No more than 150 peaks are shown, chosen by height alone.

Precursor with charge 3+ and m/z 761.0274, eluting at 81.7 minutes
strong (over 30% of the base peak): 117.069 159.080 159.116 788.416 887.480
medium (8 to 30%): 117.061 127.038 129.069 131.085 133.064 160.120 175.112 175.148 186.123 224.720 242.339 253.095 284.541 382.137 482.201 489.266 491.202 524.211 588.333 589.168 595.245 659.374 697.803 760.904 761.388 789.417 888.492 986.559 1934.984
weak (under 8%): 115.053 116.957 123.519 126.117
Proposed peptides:
1. DHEAAANGNTEANVVEAVENVK [confident, 99%]
Modified residues: none
Elemental formula: C93H149N29O38
Calculated mass: 2280.0618 Da
Error: -0.6 ppm
Backbone bonds with an ion: 11 of 21
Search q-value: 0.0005
Identified fragments: 253.095 b2 | 382.137 b3 | 482.201 b10-H2O^2+ | 489.266 y4 | 491.202 b10^2+ | 524.211 b5 | 588.333 y5 | 595.245 b6 | 659.374 y6 | 697.803 b14^2+ | 788.416 y7 | 789.417 y7 M+1 | 887.480 y8 | 986.559 y9

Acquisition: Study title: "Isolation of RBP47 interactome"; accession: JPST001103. Biological source: Arabidopsis thaliana. Digested with trypsin. Instrument = LTQ Orbitrap.